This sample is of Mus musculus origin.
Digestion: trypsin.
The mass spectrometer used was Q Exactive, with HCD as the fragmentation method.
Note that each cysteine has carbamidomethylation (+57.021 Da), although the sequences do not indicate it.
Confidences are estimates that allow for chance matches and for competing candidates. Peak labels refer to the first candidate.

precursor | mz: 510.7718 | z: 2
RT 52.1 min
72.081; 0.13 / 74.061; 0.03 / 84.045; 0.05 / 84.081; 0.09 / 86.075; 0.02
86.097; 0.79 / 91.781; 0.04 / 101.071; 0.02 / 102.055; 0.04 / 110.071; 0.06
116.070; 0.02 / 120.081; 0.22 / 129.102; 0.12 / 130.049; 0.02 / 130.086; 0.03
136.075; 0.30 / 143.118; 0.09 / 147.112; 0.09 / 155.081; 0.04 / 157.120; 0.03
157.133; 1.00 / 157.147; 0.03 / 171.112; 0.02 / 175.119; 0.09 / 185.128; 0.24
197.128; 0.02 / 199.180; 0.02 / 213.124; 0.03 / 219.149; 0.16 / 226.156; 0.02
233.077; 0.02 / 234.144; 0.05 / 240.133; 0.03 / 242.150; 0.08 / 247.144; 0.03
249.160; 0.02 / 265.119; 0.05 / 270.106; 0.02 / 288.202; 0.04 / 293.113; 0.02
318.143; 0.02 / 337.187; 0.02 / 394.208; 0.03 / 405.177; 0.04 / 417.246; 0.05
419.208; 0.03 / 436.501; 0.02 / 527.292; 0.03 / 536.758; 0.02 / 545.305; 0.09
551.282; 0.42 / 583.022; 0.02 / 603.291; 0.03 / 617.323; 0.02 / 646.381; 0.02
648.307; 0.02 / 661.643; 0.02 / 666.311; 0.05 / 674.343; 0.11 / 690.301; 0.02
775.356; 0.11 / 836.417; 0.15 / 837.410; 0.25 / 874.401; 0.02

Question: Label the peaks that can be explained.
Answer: 147.11 y1; 234.14 y2; 551.28 y5; 666.31 y6; 836.42 y8; 185.13 b2; 242.15 b3; 129.10 y1-H2O; 130.09 y1-NH3; 157.13 a2; 143.12 internal-IG-CO; 155.08 internal-PG; 171.11 internal-IG; 270.11 internal-DPG; 318.14 internal-PGY; 405.18 internal-PGYS; 84.08 imm. K-NH3; 86.10 imm. L/I; 136.08 imm. Y

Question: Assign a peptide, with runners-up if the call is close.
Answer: AIGIDPGYSK (confidence 99%)
Looks chimeric with: ALYEQEIR (2+, m/z 511.27): 175.12 y1; 288.20 y2; 417.25 y3; 545.31 y4; 674.34 y5; 837.41 y6